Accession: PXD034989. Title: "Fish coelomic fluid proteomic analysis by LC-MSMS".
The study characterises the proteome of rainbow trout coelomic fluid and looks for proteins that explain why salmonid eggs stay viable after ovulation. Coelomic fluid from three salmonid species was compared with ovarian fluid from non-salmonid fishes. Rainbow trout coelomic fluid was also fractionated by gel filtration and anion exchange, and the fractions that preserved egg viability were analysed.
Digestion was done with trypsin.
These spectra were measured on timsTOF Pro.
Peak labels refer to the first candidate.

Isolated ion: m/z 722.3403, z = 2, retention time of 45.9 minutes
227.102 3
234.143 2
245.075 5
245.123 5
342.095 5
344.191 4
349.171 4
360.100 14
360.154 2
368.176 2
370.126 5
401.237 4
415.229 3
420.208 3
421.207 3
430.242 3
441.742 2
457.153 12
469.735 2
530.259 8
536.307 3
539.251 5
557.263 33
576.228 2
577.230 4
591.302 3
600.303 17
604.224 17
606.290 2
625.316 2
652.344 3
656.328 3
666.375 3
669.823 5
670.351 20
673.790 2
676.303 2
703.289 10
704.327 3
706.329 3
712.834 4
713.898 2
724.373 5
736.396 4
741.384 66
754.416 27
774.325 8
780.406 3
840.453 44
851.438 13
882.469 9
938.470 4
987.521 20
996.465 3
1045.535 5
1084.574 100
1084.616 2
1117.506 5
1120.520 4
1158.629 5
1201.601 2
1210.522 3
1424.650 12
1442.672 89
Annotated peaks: y2 +SK (234.143) | y3 +D (349.171) | y4 +A (420.208) | y5 +H (557.263) | y6 +I (670.351) | y7 +A (741.384) | y8 +V (840.453) | y9 +F (987.521) | y10 +P (1084.574) | y11 2+ +D (600.303) | b2 +DE (245.075) | b3 +D (360.100) | b4 +P (457.153) | b5 +F (604.224) | b6 +V (703.289) | b7 +A (774.325) | b11 (1210.522) | y5-H2O (539.251) | y6-H2O (652.344) | y11-H2O 2+ (591.302) | b3-H2O (342.095) | a5 (576.228) | DPF internal (360.154) | PFVA internal (415.229)
Best candidate: DEDPFVAIHADSK - very high
Chemical formula: C63H94N16O23; Mass error: -1.2 ppm; Intensity explained: 60%; Bonds covered: 10 of 12